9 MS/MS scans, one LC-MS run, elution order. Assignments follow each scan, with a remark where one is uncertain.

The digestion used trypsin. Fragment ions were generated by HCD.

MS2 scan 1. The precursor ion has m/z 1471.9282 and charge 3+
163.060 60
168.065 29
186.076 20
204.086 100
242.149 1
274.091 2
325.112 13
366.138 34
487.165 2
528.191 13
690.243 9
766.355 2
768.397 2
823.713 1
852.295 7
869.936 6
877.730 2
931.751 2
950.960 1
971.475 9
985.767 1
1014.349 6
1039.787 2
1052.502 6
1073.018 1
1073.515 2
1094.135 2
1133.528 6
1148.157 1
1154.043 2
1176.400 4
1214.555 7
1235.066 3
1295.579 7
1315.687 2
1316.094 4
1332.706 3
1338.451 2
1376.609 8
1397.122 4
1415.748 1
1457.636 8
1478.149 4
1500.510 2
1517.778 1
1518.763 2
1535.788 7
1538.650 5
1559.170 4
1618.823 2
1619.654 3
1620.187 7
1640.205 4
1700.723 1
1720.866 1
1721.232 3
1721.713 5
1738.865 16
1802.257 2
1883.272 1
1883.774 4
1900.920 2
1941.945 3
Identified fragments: no assignments
Candidates: unidentified
Observed mass: 4412.763 Da

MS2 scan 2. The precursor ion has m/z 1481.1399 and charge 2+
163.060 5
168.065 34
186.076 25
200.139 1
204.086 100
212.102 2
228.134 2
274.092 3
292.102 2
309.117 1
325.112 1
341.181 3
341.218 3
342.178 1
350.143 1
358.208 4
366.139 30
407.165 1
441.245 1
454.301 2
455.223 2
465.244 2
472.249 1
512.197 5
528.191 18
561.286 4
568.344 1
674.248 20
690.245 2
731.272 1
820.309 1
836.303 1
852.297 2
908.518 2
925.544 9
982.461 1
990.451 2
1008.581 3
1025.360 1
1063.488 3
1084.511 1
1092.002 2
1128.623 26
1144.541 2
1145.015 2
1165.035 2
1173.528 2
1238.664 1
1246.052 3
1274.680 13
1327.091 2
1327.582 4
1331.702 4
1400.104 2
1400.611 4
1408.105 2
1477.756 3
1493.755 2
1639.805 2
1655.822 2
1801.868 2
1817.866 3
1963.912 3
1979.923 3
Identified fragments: no assignments
Candidates: unidentified
Observed mass: 2960.265 Da

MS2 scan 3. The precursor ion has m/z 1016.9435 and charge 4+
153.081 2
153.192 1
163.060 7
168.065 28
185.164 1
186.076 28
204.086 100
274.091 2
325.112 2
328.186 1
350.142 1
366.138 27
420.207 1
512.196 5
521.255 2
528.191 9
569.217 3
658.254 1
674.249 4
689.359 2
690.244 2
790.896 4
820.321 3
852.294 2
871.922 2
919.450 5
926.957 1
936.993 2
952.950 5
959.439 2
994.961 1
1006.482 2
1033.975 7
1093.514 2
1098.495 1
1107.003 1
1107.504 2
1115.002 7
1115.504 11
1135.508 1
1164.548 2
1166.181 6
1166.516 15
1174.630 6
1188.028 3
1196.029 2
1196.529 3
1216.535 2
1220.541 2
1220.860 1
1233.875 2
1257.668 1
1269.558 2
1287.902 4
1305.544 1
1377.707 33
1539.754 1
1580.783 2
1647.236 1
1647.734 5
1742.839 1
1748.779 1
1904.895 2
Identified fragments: no assignments
Candidates: not identified
Observed mass: 4063.745 Da

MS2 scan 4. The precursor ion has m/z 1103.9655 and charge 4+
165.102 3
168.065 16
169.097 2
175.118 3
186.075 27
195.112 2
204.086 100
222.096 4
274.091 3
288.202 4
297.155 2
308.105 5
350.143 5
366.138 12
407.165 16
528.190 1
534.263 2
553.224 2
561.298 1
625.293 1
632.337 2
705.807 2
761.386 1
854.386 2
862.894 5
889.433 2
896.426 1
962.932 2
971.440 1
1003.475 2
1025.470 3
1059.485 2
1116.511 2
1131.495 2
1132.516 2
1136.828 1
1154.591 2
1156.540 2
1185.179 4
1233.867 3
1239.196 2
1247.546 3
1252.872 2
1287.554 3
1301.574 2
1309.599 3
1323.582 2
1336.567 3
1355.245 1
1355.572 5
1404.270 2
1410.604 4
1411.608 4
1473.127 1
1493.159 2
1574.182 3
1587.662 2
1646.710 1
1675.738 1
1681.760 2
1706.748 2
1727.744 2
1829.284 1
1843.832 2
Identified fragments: no assignments
Candidates: not identified
Observed mass: 4411.833 Da

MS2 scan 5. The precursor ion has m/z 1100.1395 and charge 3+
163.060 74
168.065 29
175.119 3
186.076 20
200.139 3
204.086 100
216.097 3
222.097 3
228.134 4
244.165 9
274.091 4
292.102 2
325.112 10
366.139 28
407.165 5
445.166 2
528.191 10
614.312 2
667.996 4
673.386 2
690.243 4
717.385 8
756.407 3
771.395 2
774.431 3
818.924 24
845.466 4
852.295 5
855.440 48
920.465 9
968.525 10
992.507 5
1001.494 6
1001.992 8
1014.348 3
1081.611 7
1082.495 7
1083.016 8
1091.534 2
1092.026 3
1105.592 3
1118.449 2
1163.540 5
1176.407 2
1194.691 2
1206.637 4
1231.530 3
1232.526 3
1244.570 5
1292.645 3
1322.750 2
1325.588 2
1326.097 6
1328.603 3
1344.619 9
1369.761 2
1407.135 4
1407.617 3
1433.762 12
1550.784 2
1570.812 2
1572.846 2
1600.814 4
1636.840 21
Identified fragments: 168.065 (oxonium HexNAc-2H2O) | 186.076 (oxonium HexNAc-H2O) | 200.139 (a2) | 204.086 (oxonium HexNAc) | 216.097 (int(SQ)) | 228.134 (b2) | 244.165 (y2) | 366.139 (oxonium HexHexNAc) | 528.191 (oxonium Hex2HexNAc) | 667.996 (Y3³⁺) | 673.386 (y6) | 717.385 (Y0²⁺) | 774.431 (y7) | 818.924 (Y1²⁺) | 845.466 (y8) | 920.465 (Y2²⁺) | 992.507 (y9) | 1001.494 (Y3²⁺) | 1001.992 (Y3²⁺+i) | 1105.592 (y10) | 1163.540 (Y5²⁺) | 1206.637 (y11) | 1433.762 (Y0) | 1636.840 (Y1)
Candidates:
1) NLTLM[Oxidation]ATTSQLPK, glycosylated (about 1865 Da of glycan, composition uncertain): 90%
Observed mass: 3297.397 Da

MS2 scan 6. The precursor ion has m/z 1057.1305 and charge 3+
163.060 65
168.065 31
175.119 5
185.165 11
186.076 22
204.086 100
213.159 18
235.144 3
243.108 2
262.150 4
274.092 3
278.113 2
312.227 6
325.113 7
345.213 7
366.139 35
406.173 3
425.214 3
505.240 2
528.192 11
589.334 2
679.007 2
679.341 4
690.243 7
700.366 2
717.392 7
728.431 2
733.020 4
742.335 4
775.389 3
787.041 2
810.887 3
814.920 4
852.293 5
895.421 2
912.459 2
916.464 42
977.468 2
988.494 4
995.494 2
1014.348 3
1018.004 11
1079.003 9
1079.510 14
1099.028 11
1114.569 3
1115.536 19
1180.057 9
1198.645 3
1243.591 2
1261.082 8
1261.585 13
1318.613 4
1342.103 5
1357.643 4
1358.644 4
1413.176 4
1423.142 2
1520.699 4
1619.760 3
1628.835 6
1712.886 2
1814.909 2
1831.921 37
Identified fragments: 168.065 (oxonium HexNAc-2H2O) | 175.119 (y1) | 185.165 (a2) | 186.076 (oxonium HexNAc-H2O) | 204.086 (oxonium HexNAc) | 213.159 (b2) | 243.108 (int(NQ)) | 262.150 (y2) | 278.113 (int(YN)) | 312.227 (b3) | 366.139 (oxonium HexHexNAc) | 406.173 (int(YNQ)) | 425.214 (y3) | 505.240 (int(VYNQ)) | 528.192 (oxonium Hex2HexNAc) | 589.334 (b5) | 679.007 (Y2³⁺) | 679.341 (Y2³⁺+i) | 700.366 (b6-NH3) | 717.392 (b6) | 733.020 (Y3³⁺) | 787.041 (Y4³⁺) | 814.920 (Y0²⁺) | 895.421 (y7-NH3) | 912.459 (y7) | 916.464 (Y1²⁺) | 1018.004 (Y2²⁺) | 1099.028 (Y3²⁺) | 1180.057 (Y4²⁺) | 1261.082 (Y5²⁺) | 1261.585 (Y5²⁺+i) | 1628.835 (Y0) | 1831.921 (Y1)
Candidates:
1) IVVYNQPYINYSR, glycosylated (about 1541 Da of glycan, composition uncertain): 90%
Observed mass: 3168.370 Da

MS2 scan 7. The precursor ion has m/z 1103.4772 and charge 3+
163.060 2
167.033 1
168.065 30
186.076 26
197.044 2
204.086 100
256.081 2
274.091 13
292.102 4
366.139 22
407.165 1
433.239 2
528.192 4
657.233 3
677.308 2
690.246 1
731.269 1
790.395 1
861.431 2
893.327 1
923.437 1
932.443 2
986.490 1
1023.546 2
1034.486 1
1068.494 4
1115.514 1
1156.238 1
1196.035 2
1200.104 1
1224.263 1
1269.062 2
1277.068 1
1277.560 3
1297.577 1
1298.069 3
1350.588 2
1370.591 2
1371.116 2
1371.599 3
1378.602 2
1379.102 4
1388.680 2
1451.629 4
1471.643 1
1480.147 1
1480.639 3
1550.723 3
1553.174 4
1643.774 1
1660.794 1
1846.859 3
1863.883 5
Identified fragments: 168.065 (oxonium HexNAc-2H2O) | 186.076 (oxonium HexNAc-H2O) | 204.086 (oxonium HexNAc) | 366.139 (oxonium HexHexNAc) | 433.239 (y4) | 528.192 (oxonium Hex2HexNAc) | 677.308 (y6) | 790.395 (y7) | 861.431 (y8) | 932.443 (Y1²⁺) | 1196.035 (Y4²⁺) | 1277.068 (Y5²⁺) | 1277.560 (Y5²⁺+i) | 1660.794 (Y0) | 1863.883 (Y1)
Candidates:
1) QLNDTLDAIEDGTQK with an N-glycan of about 1648 Da, composition not settled: 90%
Observed mass: 3307.410 Da

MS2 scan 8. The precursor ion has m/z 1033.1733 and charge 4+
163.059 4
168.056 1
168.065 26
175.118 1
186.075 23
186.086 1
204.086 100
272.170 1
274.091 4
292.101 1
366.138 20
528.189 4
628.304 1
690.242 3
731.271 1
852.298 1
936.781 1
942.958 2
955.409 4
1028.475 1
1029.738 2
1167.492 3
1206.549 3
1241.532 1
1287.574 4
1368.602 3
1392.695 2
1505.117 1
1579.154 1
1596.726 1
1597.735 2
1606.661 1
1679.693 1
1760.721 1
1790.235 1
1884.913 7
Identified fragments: 168.065 (oxonium HexNAc-2H2O) | 186.075 (oxonium HexNAc-H2O) | 186.086 (b2) | 204.086 (oxonium HexNAc) | 366.138 (oxonium HexHexNAc) | 528.189 (oxonium Hex2HexNAc) | 628.304 (y5) | 955.409 (y8) | 1167.492 (y10) | 1241.532 (Y1²⁺) | 1505.117 (Y4²⁺)
Candidates:
1) NATYGYVLDDPDPDDGFNYK carrying about 1851 Da of N-glycan of unsettled composition: 90%
Observed mass: 4128.664 Da

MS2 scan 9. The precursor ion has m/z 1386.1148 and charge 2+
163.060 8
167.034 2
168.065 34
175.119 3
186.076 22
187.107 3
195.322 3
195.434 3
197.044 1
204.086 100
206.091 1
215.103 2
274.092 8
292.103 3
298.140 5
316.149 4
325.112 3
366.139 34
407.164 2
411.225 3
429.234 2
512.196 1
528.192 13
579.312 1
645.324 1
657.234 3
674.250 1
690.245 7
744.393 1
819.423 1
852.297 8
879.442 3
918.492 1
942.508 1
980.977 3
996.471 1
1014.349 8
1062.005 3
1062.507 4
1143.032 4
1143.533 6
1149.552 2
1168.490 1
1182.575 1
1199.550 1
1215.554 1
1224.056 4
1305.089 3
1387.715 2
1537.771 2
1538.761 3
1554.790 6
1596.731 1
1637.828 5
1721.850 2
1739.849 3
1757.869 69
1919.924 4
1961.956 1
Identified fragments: 168.065 (oxonium HexNAc-2H2O) | 175.119 (y1) | 186.076 (oxonium HexNAc-H2O) | 187.107 (a2) | 204.086 (oxonium HexNAc) | 215.103 (b2) | 298.140 (b3-H2O) | 316.149 (b3) | 366.139 (oxonium HexHexNAc) | 411.225 (b4-H2O) | 429.234 (b4) | 528.192 (oxonium Hex2HexNAc) | 645.324 (b6-H2O) | 744.393 (b7-H2O) | 819.423 (b8) | 879.442 (Y1²⁺) | 918.492 (b9) | 980.977 (Y2²⁺) | 1062.005 (Y3²⁺) | 1062.507 (Y3²⁺+i) | 1143.032 (Y4²⁺) | 1143.533 (Y4²⁺+i) | 1224.056 (Y5²⁺) | 1554.790 (Y0) | 1757.869 (Y1)
Candidates:
1) DVTIFSVGVYNANR with an N-glycan of about 1216 Da, composition not settled: 90%
Observed mass: 2770.215 Da